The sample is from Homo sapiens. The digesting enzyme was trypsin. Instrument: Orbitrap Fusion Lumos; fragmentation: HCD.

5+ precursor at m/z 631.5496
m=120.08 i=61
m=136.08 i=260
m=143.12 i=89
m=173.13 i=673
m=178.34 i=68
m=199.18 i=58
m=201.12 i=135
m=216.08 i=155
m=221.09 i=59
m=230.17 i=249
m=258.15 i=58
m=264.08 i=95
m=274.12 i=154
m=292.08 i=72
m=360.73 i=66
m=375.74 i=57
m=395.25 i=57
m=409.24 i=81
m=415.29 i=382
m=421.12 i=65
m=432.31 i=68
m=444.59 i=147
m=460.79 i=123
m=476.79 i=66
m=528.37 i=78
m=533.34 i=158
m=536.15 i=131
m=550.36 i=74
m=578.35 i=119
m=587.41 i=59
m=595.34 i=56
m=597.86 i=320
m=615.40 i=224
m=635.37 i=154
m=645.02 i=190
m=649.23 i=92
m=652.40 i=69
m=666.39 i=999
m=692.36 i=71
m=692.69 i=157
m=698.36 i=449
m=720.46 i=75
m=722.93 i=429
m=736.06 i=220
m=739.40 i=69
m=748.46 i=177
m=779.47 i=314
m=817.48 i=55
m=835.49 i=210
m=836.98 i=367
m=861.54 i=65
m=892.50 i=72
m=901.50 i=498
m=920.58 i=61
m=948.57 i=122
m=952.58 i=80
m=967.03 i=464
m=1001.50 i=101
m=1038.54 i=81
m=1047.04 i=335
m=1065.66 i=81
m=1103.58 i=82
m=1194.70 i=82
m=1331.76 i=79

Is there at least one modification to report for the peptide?
Yes, the peptide bears a TMT 6/10/11-plex tag on K4, carbamidomethylation on C9 and a TMT 6/10/11-plex tag on K22.

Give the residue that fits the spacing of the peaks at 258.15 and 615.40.
The two peaks differ by 357.25; this matches lysine (K) with a TMT 6/10/11-plex tag, residue mass 357.26.

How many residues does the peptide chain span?
Number of residues: 23.

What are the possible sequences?
1) SLGK[TMT6plex]YGIIC[Carbamidomethyl]MEDLIHEIYTVGK[TMT6plex]R (99%)

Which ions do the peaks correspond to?
136.08 imm. Y, 173.13 a2, 201.12 b2, 221.09 int YG, 230.17 tag ion, 258.15 b3, 264.08 int C[Carbamidomethyl]M-28, 274.12 int IC[Carbamidomethyl], 292.08 int C[Carbamidomethyl]M, 409.24 b6-18^2, 415.29 int GK[TMT6plex], 421.12 int C[Carbamidomethyl]ME, 444.59 y9^3, 476.79 y6^2, 528.37 int LGK[TMT6plex], 533.34 y7^2, 536.15 int C[Carbamidomethyl]MED, 578.35 int GK[TMT6plex]Y, 587.41 a4, 597.86 y8^2, 615.40 b4, 635.37 int GK[TMT6plex]YG, 645.02 y14^3, 666.39 y9^2, 698.36 y15^3, 722.93 y10^2, 736.06 y16^3, 779.47 y11^2, 817.48 b6-18, 835.49 b6, 836.98 y12^2, 892.50 y13-18^2, 901.50 y13^2, 920.58 a7, 948.57 b7, 952.58 y6, 967.03 y14^2, 1038.54 y15-17^2, 1047.04 y15^2, 1065.66 y7, 1103.58 y16^2, 1194.70 y8, 1331.76 y9

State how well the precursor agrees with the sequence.
The error is -0.5 ppm relative to the theoretical m/z of 631.5499.

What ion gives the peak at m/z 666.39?
m/z 666.39 corresponds to y9^2, i.e. the last 9 residues (HEIYTVGKR), charge 2+.